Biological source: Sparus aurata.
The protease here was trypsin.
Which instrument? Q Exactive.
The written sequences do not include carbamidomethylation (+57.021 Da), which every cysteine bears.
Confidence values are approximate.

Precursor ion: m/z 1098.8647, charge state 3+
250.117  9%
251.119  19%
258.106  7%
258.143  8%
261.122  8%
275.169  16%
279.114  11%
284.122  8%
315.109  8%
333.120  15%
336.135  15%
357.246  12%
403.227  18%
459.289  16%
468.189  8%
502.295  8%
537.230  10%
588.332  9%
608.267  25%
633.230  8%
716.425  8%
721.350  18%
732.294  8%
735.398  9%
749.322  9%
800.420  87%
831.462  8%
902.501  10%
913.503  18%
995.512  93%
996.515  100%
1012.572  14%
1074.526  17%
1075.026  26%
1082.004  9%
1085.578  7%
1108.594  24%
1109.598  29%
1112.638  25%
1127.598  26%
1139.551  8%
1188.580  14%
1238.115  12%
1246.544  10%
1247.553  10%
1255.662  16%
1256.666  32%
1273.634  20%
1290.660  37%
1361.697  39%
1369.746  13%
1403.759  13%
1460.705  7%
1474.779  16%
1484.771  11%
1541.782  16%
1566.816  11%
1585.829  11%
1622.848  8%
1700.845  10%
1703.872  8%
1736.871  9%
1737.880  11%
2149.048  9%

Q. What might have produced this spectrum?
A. MFGAENVAVVEPSEMHYYQPIWTLVGAGAK
Est. probability: 90%
Not ruled out: none close

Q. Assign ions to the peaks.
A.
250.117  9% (?)
251.119  19% (a2)
258.106  7% (internal GAE)
258.143  8% (y3-17)
261.122  8% (?)
275.169  16% (y3)
279.114  11% (b2)
284.122  8% (?)
315.109  8% (?)
333.120  15% (?)
336.135  15% (b3)
357.246  12% (?)
403.227  18% (y5)
459.289  16% (?)
468.189  8% (?)
502.295  8% (y6)
537.230  10% (?)
588.332  9% (?)
608.267  25% (?)
633.230  8% (b6-17)
716.425  8% (y8)
721.350  18% (?)
732.294  8% (b7-17)
735.398  9% (?)
749.322  9% (b7)
800.420  87% (?)
831.462  8% (?)
902.501  10% (y9)
913.503  18% (?)
995.512  93% (?)
996.515  100% (?)
1012.572  14% (?)
1074.526  17% (y19^2)
1075.026  26% (y19^2+i)
1082.004  9% (?)
1085.578  7% (?)
1108.594  24% (?)
1109.598  29% (?)
1112.638  25% (y11)
1127.598  26% (?)
1139.551  8% (?)
1188.580  14% (y21^2)
1238.115  12% (y22^2)
1246.544  10% (?)
1247.553  10% (?)
1255.662  16% (?)
1256.666  32% (?)
1273.634  20% (y23^2)
1290.660  37% (?)
1361.697  39% (?)
1369.746  13% (?)
1403.759  13% (y13)
1460.705  7% (?)
1474.779  16% (?)
1484.771  11% (?)
1541.782  16% (?)
1566.816  11% (y14)
1585.829  11% (?)
1622.848  8% (?)
1700.845  10% (?)
1703.872  8% (y15)
1736.871  9% (?)
1737.880  11% (?)
2149.048  9% (?)

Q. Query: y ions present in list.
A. y3, y5, y6, y8, y9, y11, y13, y14, y15, y19, y21, y22 and y23.